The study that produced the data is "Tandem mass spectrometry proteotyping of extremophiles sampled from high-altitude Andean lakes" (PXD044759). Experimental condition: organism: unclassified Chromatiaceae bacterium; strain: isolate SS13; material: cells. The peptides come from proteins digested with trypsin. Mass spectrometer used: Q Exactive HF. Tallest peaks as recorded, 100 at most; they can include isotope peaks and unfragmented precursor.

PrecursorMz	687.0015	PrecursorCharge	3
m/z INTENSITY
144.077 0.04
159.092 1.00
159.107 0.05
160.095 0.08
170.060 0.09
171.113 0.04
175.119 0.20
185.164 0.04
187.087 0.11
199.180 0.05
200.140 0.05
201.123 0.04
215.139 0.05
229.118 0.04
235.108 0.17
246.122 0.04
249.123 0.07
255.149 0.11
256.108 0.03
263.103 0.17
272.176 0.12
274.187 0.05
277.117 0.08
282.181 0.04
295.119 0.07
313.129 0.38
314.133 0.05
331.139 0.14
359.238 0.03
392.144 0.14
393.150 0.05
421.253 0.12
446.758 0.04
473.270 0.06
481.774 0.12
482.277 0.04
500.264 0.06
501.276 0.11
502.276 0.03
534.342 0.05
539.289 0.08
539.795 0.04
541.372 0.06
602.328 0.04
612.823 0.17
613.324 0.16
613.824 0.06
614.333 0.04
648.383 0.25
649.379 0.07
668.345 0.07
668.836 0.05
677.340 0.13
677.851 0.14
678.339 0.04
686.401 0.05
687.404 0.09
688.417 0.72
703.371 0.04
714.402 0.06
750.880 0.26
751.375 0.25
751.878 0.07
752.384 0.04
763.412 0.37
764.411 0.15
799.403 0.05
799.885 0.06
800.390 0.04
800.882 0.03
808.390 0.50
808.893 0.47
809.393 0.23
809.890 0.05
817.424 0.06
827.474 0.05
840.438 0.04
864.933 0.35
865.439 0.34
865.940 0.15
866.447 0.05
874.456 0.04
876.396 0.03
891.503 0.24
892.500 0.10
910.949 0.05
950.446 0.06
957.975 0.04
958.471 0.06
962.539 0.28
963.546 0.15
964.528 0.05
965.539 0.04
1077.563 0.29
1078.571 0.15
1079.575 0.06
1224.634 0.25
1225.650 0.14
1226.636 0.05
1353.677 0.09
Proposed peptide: GSWLDFEFDAKDNLFVR 99%
PTMs: none
Precursor error: -1.0 ppm
Explained intensity: 74%
Bond coverage: 15 of 16
Measured neutral mass: 2057.983 Da
Residues whose order the peaks leave open: G1-S2
Annotated peaks:
159.092,W immonium
160.095,W immonium 13C
175.119,y1
200.140,int(AK)
201.123,int(LD-CO)
229.118,int(LD)
235.108,int(DF-CO)
249.123,int(FE-CO)
263.103,int(DF)
274.187,y2
277.117,int(FE)
313.129,b3-H2O
314.133,b3-H2O 13C
331.139,b3
392.144,int(DFE)
393.150,int(DFE) 13C
421.253,y3
481.774,y8^2
482.277,y8^2 13C
534.342,y4
539.289,y9^2
539.795,y9^2 13C
612.823,y10^2
613.324,y10^2 13C
613.824,y10^2 13C2
648.383,y5
668.345,y11-H2O^2
668.836,y11-NH3^2
677.340,y11^2
750.880,y12^2
751.375,y12^2 13C
751.878,y12^2 13C2
752.384,y12^2 13C3
763.412,y6
764.411,y6 13C
799.885,y13-NH3^2
800.390,y13-NH3^2 13C
808.390,y13^2
808.893,y13^2 13C
809.393,y13^2 13C2
809.890,y13^2 13C3
864.933,y14^2
865.439,y14^2 13C
865.940,y14^2 13C2
866.447,y14^2 13C3
891.503,y7
892.500,y7 13C
957.975,y15^2
958.471,y15^2 13C
962.539,y8
963.546,y8 13C
1077.563,y9
1078.571,y9 13C
1079.575,y9 13C2
1224.634,y10
1353.677,y11